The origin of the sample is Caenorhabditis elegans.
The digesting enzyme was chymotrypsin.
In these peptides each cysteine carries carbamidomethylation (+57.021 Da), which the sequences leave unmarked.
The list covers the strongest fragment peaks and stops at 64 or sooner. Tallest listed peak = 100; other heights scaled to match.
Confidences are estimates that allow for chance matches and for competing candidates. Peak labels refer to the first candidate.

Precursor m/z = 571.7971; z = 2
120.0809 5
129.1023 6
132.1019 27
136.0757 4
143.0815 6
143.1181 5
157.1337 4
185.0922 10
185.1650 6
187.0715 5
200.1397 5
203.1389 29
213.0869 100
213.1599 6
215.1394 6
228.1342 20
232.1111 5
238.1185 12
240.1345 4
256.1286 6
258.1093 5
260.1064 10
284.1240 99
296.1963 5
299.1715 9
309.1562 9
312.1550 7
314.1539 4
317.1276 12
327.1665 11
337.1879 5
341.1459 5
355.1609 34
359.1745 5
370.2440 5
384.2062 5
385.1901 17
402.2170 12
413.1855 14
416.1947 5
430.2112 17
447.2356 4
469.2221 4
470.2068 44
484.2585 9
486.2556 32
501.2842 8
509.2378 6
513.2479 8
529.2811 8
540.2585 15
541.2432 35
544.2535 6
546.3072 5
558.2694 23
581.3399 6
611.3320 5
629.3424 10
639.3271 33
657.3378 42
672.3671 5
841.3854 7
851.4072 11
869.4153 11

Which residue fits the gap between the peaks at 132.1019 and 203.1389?
Observed difference: 71.0370. Matching residue: alanine (A). Residue mass: 71.0371.

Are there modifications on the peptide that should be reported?
No reportable modification.

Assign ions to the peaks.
{"132.1019": "y1 +L", "203.1389": "y2 +A", "486.2556": "y5 +PDA", "260.1064": "b2 +QM", "317.1276": "b3 +G", "430.2112": "b4 +I", "558.2694": "b6 +GA", "657.3378": "b7 +V", "869.4153": "b9 +PD", "413.1855": "b4-NH3", "469.2221": "b5-H2O", "470.2068": "b5-NH3", "540.2585": "b6-H2O", "541.2432": "b6-NH3", "639.3271": "b7-H2O", "851.4072": "b9-H2O", "232.1111": "a2", "402.2170": "a4", "629.3424": "a7", "143.0815": "int. AA", "185.0922": "int. PD-CO", "187.0715": "int. DA", "213.0869": "int. PD", "228.1342": "int. GIG", "258.1093": "int. DAA", "284.1240": "int. PDA", "299.1715": "int. GIGA", "312.1550": "int. VPD", "355.1609": "int. PDAA", "359.1745": "int. MGIG"}

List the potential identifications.
1. QMGIGAVPDAAL (confidence 0.99)

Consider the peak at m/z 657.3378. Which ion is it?
m/z: 657.3378 | Ion: b7 | Description: the first 7 residues (QMGIGAV), charge 1+

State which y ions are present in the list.
y1, y2 and y5.